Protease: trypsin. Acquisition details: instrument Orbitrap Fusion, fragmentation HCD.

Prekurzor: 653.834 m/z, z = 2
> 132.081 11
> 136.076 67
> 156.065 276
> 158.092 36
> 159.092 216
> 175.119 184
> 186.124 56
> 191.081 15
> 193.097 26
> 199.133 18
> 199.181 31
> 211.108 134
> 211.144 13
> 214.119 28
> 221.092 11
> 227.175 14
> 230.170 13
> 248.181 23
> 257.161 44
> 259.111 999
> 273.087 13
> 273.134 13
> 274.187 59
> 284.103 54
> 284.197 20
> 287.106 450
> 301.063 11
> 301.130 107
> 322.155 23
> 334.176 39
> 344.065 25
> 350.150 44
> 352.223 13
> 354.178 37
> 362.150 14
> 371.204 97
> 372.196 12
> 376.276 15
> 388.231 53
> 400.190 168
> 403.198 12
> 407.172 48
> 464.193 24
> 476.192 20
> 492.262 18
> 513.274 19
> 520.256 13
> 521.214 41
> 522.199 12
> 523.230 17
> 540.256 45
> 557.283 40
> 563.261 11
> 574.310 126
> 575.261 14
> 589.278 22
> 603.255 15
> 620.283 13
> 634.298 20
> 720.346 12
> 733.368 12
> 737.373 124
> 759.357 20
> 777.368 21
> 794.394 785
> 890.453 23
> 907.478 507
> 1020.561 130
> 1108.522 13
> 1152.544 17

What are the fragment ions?
  175.119 y1 +R
  274.187 y2 +V
  388.231 y3 +N
  574.310 y4 +W
  737.373 y5 +Y
  794.394 y6 +G
  907.478 y7 +L
  1020.561 y8 +I
  287.106 b2 +(+42.01)-PM(+15.99)
  400.190 b3 +I
  513.274 b4 +L
  158.092 y1-NH3
  257.161 y2-NH3
  371.204 y3-NH3
  557.283 y4-NH3
  720.346 y5-NH3
  777.368 y6-NH3
  890.453 y7-NH3
  259.111 a2
  372.196 a3
  186.124 internal-NV-CO
  193.097 internal-GY-CO
  199.181 internal-IL-CO
  214.119 internal-NV
  221.092 internal-GY
  227.175 internal-IL
  273.134 internal-WN-CO
  284.197 internal-ILG
  301.130 internal-WN
  322.155 internal-YW-CO
  334.176 internal-LGY
  350.150 internal-YW
  407.172 internal-GYW
  464.193 internal-YWN
  520.256 internal-LGYW
  521.214 internal-GYWN
  563.261 internal-YWNV
  136.076 imm Y
  159.092 imm W

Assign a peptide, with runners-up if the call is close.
{"(+42.01)-PM(+15.99)ILGYWNVR": "high, 99%"}

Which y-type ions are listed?
y1, y2, y3, y4, y5, y6, y7 and y8.

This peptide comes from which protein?
Glutathione S-transferase Mu 1 (Gstm1, P04905), residues 2 to 11; number of other genes with the same peptide: 2.

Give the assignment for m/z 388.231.
m/z: 388.231 | Ion: y3 | Description: the last 3 residues (NVR), charge 1+